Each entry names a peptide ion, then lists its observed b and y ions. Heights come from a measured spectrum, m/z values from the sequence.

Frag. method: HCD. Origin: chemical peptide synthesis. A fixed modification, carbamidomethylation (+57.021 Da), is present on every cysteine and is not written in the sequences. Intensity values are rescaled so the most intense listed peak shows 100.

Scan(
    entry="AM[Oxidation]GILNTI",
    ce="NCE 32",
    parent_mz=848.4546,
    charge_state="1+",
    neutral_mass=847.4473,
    data=[
    (219.080, 65, "b2"),
    (233.150, 16, "y2"),
    (276.101, 96, "b3"),
    (347.193, 6, "y3"),
    (389.185, 100, "b4"),
    (460.277, 8, "y4"),
    (502.269, 30, "b5"),
    (616.312, 14, "b6"),
    (717.360, 10, "b7")
]
)

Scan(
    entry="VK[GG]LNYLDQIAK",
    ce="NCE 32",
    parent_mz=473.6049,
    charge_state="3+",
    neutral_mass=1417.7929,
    data=[
    (147.113, 12, "y1"),
    (218.150, 22, "y2"),
    (331.234, 14, "y3"),
    (342.214, 5, "b2"),
    (455.298, 6, "b3"),
    (459.293, 12, "y4"),
    (480.761, 2, "b7^2+"),
    (569.341, 23, "b4"),
    (574.320, 100, "y5"),
    (687.404, 34, "y6"),
    (732.404, 38, "b5"),
    (850.467, 5, "y7"),
    (1088.573, 2, "b8")
]
)

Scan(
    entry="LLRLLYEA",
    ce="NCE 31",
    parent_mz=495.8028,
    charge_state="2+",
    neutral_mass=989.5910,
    data=[
    (219.098, 5, "y2"),
    (227.175, 6, "b2"),
    (305.226, 2, "b5^2+"),
    (382.161, 2, "y3"),
    (383.277, 16, "b3"),
    (496.361, 16, "b4"),
    (609.445, 82, "b5"),
    (764.430, 15, "y6"),
    (772.508, 100, "b6"),
    (877.514, 8, "y7"),
    (901.551, 38, "b7")
]
)

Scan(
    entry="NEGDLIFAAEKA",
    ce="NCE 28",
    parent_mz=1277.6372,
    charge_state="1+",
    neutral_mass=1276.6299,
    data=[
    (218.150, 12, "y2"),
    (244.093, 10, "b2"),
    (416.141, 45, "b4"),
    (418.230, 13, "y4"),
    (489.267, 50, "y5"),
    (529.225, 54, "b5"),
    (636.335, 100, "y6"),
    (642.309, 44, "b6"),
    (749.419, 27, "y7"),
    (789.378, 29, "b7"),
    (860.415, 28, "b8"),
    (862.503, 29, "y8"),
    (931.452, 29, "b9"),
    (1034.552, 22, "y10"),
    (1060.495, 30, "b10"),
    (1188.589, 14, "b11")
]
)

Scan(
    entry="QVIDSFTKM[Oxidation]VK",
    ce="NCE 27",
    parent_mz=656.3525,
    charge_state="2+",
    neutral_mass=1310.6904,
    data=[
    (147.113, 26, "y1"),
    (228.134, 68, "b2"),
    (246.181, 10, "y2"),
    (341.218, 14, "b3"),
    (393.217, 20, "y3"),
    (428.733, 25, "y7^2+"),
    (456.245, 7, "b4"),
    (486.247, 19, "y8^2+"),
    (521.312, 7, "y4"),
    (533.766, 6, "b9^2+"),
    (542.789, 49, "y9^2+"),
    (592.323, 17, "y10^2+"),
    (622.359, 21, "y5"),
    (769.428, 17, "y6"),
    (856.460, 37, "y7"),
    (919.488, 3, "b8"),
    (971.487, 68, "y8"),
    (1084.571, 100, "y9"),
    (1165.592, 6, "b10"),
    (1183.639, 3, "y10")
]
)

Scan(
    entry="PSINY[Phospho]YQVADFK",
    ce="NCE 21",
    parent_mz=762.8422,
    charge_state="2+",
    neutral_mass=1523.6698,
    data=[
    (147.113, 18, "y1"),
    (185.092, 12, "b2"),
    (294.181, 100, "y2"),
    (298.176, 11, "b3"),
    (409.208, 25, "y3"),
    (480.245, 58, "y4"),
    (579.314, 22, "y5"),
    (655.249, 25, "b5"),
    (670.800, 32, "y10^2+"),
    (707.372, 7, "y6"),
    (714.316, 25, "y11^2+"),
    (818.312, 9, "b6"),
    (870.436, 35, "y7"),
    (946.371, 11, "b7"),
    (1045.439, 36, "b8"),
    (1113.465, 19, "y8"),
    (1116.476, 25, "b9"),
    (1227.508, 57, "y9"),
    (1231.503, 83, "b10"),
    (1340.592, 18, "y10"),
    (1378.572, 9, "b11")
]
)